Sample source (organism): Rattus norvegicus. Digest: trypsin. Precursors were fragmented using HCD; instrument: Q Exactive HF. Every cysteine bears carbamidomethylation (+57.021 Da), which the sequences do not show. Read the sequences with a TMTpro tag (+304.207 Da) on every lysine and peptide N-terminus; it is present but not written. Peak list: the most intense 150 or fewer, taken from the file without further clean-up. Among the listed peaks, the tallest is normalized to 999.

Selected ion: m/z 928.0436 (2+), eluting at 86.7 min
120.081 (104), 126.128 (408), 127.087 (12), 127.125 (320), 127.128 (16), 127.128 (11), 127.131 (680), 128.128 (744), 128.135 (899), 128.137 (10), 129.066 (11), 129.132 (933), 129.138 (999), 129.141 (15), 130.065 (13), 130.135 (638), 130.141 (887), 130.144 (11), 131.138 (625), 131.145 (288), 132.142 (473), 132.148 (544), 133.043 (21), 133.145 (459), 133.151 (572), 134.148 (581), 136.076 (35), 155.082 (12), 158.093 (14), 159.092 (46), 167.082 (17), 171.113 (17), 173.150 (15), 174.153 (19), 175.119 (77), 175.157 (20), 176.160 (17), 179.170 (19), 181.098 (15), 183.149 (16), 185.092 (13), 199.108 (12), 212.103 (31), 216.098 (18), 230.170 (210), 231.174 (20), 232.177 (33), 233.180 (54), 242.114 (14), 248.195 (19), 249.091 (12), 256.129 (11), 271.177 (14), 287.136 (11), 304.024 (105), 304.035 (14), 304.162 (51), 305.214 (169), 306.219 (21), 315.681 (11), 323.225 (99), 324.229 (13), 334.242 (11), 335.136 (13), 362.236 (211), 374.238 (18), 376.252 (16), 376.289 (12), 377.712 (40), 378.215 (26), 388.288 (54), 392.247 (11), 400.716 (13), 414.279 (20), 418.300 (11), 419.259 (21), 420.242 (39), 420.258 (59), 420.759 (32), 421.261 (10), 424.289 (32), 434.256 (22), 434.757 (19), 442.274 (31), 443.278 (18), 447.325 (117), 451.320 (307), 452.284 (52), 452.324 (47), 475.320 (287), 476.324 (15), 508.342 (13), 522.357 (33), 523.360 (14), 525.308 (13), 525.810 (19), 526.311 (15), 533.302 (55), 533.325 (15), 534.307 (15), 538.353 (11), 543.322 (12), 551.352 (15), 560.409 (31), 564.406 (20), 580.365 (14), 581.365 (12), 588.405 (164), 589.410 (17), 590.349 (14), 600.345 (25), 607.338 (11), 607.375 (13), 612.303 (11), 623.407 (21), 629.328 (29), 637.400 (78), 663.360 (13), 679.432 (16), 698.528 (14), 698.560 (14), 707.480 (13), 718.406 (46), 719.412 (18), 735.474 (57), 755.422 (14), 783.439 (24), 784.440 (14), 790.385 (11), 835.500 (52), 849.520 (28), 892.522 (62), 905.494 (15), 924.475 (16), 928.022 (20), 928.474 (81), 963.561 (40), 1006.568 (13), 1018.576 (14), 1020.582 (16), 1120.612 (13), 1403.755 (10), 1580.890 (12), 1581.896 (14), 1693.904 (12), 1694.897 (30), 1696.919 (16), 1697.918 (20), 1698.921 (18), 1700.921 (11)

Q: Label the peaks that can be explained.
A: y1 (451.320) | y2 (637.400) | y4 (835.500) | y5 (892.522) | y6 (1006.568) | y7 (1120.612) | b1 (362.236) | b2 (475.320) | b3 (588.405) | b4 (735.474) | b5 (849.520) | b6 (963.561) | b7 (1020.582) | a1 (334.242) | a2 (447.325) | a3 (560.409) | a4 (707.480) | int GP-CO (127.087) | int GP (155.082) | int PT-CO (171.113) | int PT-H2O (181.098) | int PT (199.108) | int GPT (256.129) | imm F (120.081) | imm W (159.092) | tag ion (305.214) | reporter (126.128) | reporter (127.125) | reporter (127.128) | reporter (127.128) | reporter (127.131) | reporter (128.128) | reporter (128.135) | reporter (128.137) | reporter (129.132) | reporter (129.138) | reporter (129.141) | reporter (130.135) | reporter (130.141) | reporter (130.144) | reporter (131.138) | reporter (131.145) | reporter (132.142) | reporter (132.148) | reporter (133.145) | reporter (133.151) | reporter (134.148) | tag ion M+1 (306.219) | y1 M+1 (452.324) | b2 M+1 (476.324) | b3 M+1 (589.410)

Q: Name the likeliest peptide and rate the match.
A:
1. GIIFNNGPTWK (almost certain, 99%)

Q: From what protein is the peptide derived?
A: Cytochrome P450 2E1 (Cyp2e1, P05182), residues 113 to 123.

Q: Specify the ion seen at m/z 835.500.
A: m/z 835.500 is labelled y4, which refers to the last 4 residues (PTWK), charge 1+.